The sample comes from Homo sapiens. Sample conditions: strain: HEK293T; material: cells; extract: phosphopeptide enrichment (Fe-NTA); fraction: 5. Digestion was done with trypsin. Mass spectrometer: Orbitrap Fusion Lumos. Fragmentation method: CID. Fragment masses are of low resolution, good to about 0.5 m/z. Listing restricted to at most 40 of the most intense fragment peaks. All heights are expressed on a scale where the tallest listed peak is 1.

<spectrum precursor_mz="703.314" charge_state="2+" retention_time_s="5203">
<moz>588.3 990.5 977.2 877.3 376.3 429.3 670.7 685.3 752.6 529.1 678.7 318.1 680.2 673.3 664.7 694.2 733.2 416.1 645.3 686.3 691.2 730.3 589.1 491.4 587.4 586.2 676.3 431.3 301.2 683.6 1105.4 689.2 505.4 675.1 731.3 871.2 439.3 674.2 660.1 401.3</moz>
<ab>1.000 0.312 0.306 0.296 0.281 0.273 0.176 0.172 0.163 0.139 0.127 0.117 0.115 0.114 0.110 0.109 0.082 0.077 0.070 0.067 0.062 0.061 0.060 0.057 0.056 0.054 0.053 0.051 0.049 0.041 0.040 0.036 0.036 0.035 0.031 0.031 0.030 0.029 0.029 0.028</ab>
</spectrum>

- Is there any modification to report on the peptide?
  The answer is yes: a TMT 6/10/11-plex tag on the N-terminus and phosphorylation on S9.

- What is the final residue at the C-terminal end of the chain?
  It is aspartate (D).

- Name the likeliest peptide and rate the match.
  [+229.1629]-AQPFGFIDS[+79.9663]D (0.99)

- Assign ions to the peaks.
  416.1 -> y3+ +DS[+79.9663]D; 529.1 -> y4+ +I; 676.3 -> y5+ +F; 733.2 -> y6+ +G; 977.2 -> y8+ +PF; 429.3 -> b2+ +[+229.1629]-AQ; 673.3 -> b4+ +PF; 730.3 -> b5+ +G; 877.3 -> b6+ +F; 990.5 -> b7+ +I; 318.1 -> y3-H3PO4+; 431.3 -> y4-H3PO4+; 401.3 -> a2+; 645.3 -> a4+; 694.2 -> p-H2O++; 674.2 -> b4+ M+1; 731.3 -> b5+ M+1

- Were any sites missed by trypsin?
  No missed cleavages.